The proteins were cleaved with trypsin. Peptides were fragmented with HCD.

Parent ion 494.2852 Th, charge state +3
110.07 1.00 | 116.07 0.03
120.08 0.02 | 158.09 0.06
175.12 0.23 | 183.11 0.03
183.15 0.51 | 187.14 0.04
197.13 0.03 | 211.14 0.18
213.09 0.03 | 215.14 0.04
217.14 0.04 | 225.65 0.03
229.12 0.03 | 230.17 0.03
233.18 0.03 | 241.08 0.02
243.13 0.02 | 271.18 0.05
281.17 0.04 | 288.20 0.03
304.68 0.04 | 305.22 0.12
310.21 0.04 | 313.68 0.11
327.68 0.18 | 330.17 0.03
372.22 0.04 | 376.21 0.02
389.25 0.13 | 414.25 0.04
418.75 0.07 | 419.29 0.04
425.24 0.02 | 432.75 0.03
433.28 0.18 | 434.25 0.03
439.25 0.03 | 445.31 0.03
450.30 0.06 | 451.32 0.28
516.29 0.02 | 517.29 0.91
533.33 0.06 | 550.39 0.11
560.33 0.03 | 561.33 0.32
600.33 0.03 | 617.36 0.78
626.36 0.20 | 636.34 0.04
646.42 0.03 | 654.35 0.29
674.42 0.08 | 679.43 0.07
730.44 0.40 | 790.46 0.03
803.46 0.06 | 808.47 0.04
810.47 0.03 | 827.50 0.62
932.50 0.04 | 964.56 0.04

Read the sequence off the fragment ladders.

At charge 3+, a precursor m/z of 494.2852 gives a neutral mass of 1479.834 Da.

Stepping through the y ions from the C-terminus, beginning from water plus a proton (19.018):
y1 175.12: +156.10 = R
y2 288.20: +113.08 = L/I
y3 389.25: +101.05 = T
y5 617.36: +228.11 = a gap that could be D + L/I, or E + V, or M + P
y6 730.44: +113.08 = L/I
y7 827.50: +97.06 = P
y8 964.56: +137.06 = H
Between the last y ion and the whole peptide (MH+): 516.28 = a gap that could be D + P, after taking off the terminal +304.21

b series, reading in from the N-terminus, initial value a proton (1.007):
b2 517.29: +516.28 = a gap that could be D + P, after taking off the terminal +304.21
b3 654.35: +137.06 = H

From these steps alone: (516.28 Da)HPL(228.11 Da)TLR. L = Leu or Ile.

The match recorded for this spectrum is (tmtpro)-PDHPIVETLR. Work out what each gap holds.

(tmtpro)-PD weighs 516.287, for the gap of 516.28.
VE weighs 228.111, for the gap of 228.11.
Peptide mass: 1479.837 Da (calculated).

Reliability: 0.99
Assigned peaks: [(110.07, "imm(H)"), (158.09, "y1-NH3"), (175.12, "y1"), (183.15, "int(PI-CO)"), (187.14, "int(TL-CO)"), (197.13, "int(TL-H2O)"), (211.14, "int(PI)"), (215.14, "int(TL)"), (229.12, "int(VE)"), (271.18, "y2-NH3"), (288.20, "y2"), (305.22, "whole tag"), (310.21, "int(PIV)"), (327.68, "b3(2+)"), (330.17, "int(VET)"), (372.22, "y3-NH3"), (376.21, "b4(2+)"), (389.25, "y3"), (414.25, "y7(2+)"), (432.75, "b5(2+)"), (439.25, "int(PIVE)"), (517.29, "b2"), (600.33, "y5-NH3"), (617.36, "y5"), (626.36, "a3"), (636.34, "b3-H2O"), (654.35, "b3"), (730.44, "y6"), (810.47, "y7-NH3"), (827.50, "y7"), (964.56, "y8")]